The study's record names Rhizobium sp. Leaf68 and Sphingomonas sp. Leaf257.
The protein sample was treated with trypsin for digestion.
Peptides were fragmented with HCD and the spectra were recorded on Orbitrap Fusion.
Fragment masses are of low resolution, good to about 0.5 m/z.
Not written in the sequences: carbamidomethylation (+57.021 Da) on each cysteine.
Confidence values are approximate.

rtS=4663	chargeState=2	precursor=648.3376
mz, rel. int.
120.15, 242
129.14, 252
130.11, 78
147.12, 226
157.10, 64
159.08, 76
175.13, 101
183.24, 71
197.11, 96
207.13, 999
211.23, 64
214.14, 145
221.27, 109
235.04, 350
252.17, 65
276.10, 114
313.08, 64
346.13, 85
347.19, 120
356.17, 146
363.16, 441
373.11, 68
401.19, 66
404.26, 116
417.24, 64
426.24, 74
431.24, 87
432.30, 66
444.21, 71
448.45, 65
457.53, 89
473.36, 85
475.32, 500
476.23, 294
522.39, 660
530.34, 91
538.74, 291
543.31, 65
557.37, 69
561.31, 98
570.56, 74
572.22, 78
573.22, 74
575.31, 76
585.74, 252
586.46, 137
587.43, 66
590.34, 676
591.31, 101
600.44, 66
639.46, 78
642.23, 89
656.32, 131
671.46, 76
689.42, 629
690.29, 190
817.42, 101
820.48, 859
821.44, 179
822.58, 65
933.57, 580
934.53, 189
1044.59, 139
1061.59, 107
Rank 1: SFQLMVDAGSLK
Certainty: 99%
Mods: none | Molecular formula: C57H94N14O18S | Precursor mass error: +1.2 ppm | Intensity explained: 69% | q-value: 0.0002 | Neutral mass: 1294.661 Da | Order not fixed by the main ion series: S1-F2, S10-L11
Peaks accounted for:
mz,ion
120.15,immonium F
129.14,y1-H2O
147.12,y1
207.13,a2
235.04,b2
346.13,b3-NH3
347.19,y3
363.16,b3
404.26,y4
475.32,y5
476.23,b4
522.39,y10-H2O²⁺
590.34,y6
591.31,y6 isotope
639.46,p-H2O²⁺
671.46,y7-H2O
689.42,y7
690.29,y7 isotope
820.48,y8
821.44,b7
822.58,b7 isotope
933.57,y9
934.53,y9 isotope
1044.59,y10-NH3
1061.59,y10